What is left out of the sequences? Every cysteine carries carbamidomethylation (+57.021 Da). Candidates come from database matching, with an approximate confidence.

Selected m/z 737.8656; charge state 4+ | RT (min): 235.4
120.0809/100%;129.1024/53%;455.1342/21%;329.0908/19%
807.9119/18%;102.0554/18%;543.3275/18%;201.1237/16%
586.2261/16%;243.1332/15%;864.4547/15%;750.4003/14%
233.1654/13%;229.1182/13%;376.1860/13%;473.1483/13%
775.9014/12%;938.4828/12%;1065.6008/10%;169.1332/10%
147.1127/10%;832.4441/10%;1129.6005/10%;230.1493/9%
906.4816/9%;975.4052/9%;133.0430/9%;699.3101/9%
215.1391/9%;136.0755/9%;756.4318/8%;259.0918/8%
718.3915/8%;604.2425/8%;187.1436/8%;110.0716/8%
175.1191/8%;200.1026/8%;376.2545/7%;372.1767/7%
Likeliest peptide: EGCSGLLEEVFLDLEQHLNELM(ox)TKK
Match probability: 90%
Chemical formula: C127H206N32O44S2
Calculated monoisotopic mass: 2947.4307 Da
Backbone bonds with an ion: 8 of 24
Protein: Exocyst complex component 3 (EXOC3, O60645)
Position in protein: 537-561
Annotation: y1 = 147.1127; y3 = 376.2545; y9 = 1129.6005; y12 2+ = 750.4003; y13 2+ = 807.9119; y14 2+ = 864.4547; b6 = 604.2425; b9 = 975.4052; y1-H2O = 129.1024; y9-CH4SO = 1065.6008; b3-H2O = 329.0908; b5-H2O = 473.1483; b6-H2O = 586.2261; b7-H2O = 699.3101; a1 = 102.0554; internal EV-CO = 201.1237; internal LE-CO = 215.1391; internal EV = 229.1182; internal TK = 230.1493; internal LE = 243.1332; internal EE = 259.0918; internal LEE = 372.1767; internal EVF = 376.1860; H immonium = 110.0716; F immonium = 120.0809; C(cam) immonium = 133.0430

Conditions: Material from Homo sapiens was analysed. Sample conditions: material: primary fibroblasts; treatment: untreated control; extract: nuclear protein fraction; method: LC-MS/MS Q Exactive, data-dependent, label-free. Protein digestion was performed with trypsin. Ions fragmented via HCD.